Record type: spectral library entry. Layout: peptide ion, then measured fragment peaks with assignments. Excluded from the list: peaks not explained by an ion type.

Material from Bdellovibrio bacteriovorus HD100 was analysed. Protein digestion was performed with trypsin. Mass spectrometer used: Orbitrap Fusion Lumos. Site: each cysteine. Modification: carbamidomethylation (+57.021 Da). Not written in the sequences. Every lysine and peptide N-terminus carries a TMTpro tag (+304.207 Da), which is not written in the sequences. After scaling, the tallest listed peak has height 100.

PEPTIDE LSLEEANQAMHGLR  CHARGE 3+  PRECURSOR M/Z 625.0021
(175.12 21) y1
(241.64 12) y4^2+
(305.21 11) whole tag
(345.22 38) y3
(418.30 43) b1
(463.73 6) y8^2+
(465.26 11) y4-17
(482.28 48) y4
(487.32 17) b2-18
(499.25 8) y9^2+
(505.33 66) b2
(590.42 11) a3
(600.40 22) b3-18
(613.32 53) y5
(618.41 79) b3
(684.36 85) y6
(719.46 9) a4
(747.46 100) b4
(795.39 22) y7-17
(812.42 35) y7
(848.51 7) a5
(876.50 55) b5
(909.43 16) y8-17
(926.46 55) y8
(947.54 27) b6
(997.50 24) y9
(1061.58 9) b7
(1109.51 7) y10-17
(1126.54 15) y10
(1255.58 13) y11
(1455.70 7) y13
Certainty: 99%

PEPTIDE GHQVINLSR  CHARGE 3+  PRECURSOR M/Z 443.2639
(110.07 30) imm. H
(175.12 20) y1
(200.14 8) internal-QV-28
(228.13 14) internal-QV
(245.12 11) y2-17
(250.15 19) b2^2+
(314.18 90) b3^2+
(362.24 55) b1
(363.71 11) b4^2+
(375.23 11) y3
(406.24 9) y7-18^2+
(437.59 12) parent-17^3+
(471.30 29) a2
(472.25 12) y4-17
(489.28 48) y4
(499.29 100) b2
(585.34 4) y5-17
(602.36 91) y5
(627.35 8) b3
(683.42 2) y6-18
(701.43 74) y6
(811.48 3) y7-18
(812.46 16) y7-17
(829.49 20) y7
Certainty: 99%

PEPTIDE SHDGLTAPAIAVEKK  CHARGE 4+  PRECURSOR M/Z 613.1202
(169.10 14) internal-AP
(240.13 3) internal-APA
(265.16 9) b2^2+
(282.18 7) internal-PAI
(305.21 5) whole tag
(322.67 40) b3^2+
(351.18 98) b4^2+
(353.22 10) internal-APAI
(392.25 8) b1
(407.72 21) b5^2+
(442.31 12) y2^2+
(449.24 100) b6-18^2+
(451.32 15) y1
(458.25 15) b6^2+
(484.76 19) b7-18^2+
(493.76 15) b7^2+
(506.84 21) y3^2+
(529.30 8) b2
(542.29 3) b8^2+
(556.37 29) y4^2+
(577.81 6) b9^2+
(591.89 43) y5^2+
(644.33 12) b3
(648.43 23) y6^2+
(683.95 14) y7^2+
(701.35 10) b4
(732.47 52) y8^2+
(767.99 7) y9^2+
(786.44 5) a5
(814.44 8) b5
(818.52 4) y10^2+
(883.63 3) y2
(897.47 7) b6-18
(915.48 6) b6
(968.51 4) b7-18
(986.52 7) b7
(1012.67 5) y3
(1111.73 5) y4
(1182.77 3) y5
Certainty: 99%

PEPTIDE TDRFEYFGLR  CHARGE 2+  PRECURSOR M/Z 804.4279
(175.12 19) y1
(305.21 8) whole tag
(328.20 3) y3-17
(521.29 7) b2
(544.29 20) y8^2+
(655.35 10) y5
(795.42 29) parent-18^2+
(795.91 100) parent-17^2+
(925.50 4) a5
(931.46 5) y7
(936.47 4) b5-17
(953.50 10) b5
(1070.54 5) y8-17
(1087.56 7) y8
(1246.59 3) b7-17
(1263.64 3) b7
(1320.65 4) b8
(1405.73 13) a9
(1433.72 11) b9
Certainty: 99%